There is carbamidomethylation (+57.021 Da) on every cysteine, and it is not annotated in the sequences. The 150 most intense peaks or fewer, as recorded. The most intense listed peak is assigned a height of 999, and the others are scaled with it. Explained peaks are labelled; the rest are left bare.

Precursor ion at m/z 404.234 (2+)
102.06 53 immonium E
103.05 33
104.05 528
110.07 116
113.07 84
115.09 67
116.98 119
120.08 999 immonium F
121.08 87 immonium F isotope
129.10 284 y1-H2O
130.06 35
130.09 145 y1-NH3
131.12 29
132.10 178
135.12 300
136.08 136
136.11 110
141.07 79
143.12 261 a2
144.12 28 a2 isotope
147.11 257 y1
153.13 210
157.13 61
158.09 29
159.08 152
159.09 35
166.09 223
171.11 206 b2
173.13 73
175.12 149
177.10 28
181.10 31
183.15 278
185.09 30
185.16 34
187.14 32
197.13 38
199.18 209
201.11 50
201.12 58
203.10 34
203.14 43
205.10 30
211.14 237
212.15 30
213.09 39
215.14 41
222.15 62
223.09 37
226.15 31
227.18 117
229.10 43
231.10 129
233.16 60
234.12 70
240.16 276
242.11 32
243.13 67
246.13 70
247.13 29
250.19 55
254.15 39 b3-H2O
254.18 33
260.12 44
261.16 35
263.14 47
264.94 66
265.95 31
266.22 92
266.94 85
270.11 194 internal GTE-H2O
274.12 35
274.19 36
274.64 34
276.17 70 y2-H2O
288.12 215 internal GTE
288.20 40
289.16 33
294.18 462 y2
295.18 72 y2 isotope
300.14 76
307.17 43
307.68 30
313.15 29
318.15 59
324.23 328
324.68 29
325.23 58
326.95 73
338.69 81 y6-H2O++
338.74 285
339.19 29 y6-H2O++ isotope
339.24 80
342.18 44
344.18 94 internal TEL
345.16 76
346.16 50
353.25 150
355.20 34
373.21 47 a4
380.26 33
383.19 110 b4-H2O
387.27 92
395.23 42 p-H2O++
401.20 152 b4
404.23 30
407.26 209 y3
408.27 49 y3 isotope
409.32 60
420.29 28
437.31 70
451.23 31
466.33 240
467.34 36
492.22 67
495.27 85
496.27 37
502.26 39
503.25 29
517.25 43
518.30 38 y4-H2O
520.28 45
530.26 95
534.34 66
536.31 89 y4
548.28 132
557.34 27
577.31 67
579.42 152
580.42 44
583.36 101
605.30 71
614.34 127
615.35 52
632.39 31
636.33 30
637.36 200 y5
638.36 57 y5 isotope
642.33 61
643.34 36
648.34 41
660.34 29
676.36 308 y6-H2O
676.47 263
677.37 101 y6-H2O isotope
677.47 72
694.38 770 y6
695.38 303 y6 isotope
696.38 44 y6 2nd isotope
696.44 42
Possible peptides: {"LGTELFK": 0.99}
Modified residues: none
Chemical formula: C38H62N8O11
Theoretical neutral mass: 806.4538 Da
Intensity explained: 39%
Cleavages seen: 6 of 6
Source protein: Myosin-2 (Myh2, G3UW82)
Protein positions: 1484-1490
Organism: Mus musculus
Observed mass: 806.453 Da
Order not fixed by the main ion series: none

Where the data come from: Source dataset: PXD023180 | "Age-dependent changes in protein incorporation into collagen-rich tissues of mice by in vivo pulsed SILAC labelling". Sample source (organism): Mus musculus. Recorded for this sample: treatment: pulsed SILAC heavy lysine diet. For digestion, trypsin was used. Fragmentation by HCD.